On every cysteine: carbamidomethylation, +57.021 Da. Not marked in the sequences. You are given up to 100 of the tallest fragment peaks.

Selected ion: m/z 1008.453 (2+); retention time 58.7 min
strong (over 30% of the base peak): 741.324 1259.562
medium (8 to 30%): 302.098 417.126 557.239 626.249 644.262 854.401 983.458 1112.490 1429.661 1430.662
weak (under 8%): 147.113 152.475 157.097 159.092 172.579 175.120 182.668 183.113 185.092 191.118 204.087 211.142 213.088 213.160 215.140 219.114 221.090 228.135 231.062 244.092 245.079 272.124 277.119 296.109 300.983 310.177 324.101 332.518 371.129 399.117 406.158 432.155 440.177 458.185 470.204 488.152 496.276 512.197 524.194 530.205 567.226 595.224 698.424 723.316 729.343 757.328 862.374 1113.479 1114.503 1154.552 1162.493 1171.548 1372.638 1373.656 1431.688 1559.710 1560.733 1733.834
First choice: AGVDDEGIFEELPSSCYK
Confidence: 99%
Calculated monoisotopic mass: 2014.8830 Da
Matched intensity: 70%
Backbone bonds with an ion: 14 of 17
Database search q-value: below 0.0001
Measured neutral mass: 2014.891 Da
Labelled peaks:
147.113: y_1 +K
310.177: y_2 +Y
470.204: y_3 +C
557.239: y_4 +S
741.324: y_6 +PS
854.401: y_7 +L
983.458: y_8 +E
1112.490: y_9 +E
1259.562: y_10 +F
1429.661: y_12 +GI
228.135: b_3 +AGV
458.185: b_5 +DD
644.262: b_7 +EG
757.328: b_8 +I
1162.493: b_11 +FEE
1372.638: b_13 +LP
723.316: y_6-H2O
440.177: b_5-H2O
626.249: b_7-H2O
729.343: a_8
157.097: int GV
185.092: int PS
211.142: int LP
231.062: int DD
245.079: int DE
272.124: int GVD
277.119: int FE
302.098: int DEG
324.101: int CY
406.158: int FEE
417.126: int DDEG
432.155: int PSSC
1430.662: y_12 iso1

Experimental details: Proteolytic enzyme: trypsin. These are HCD spectra.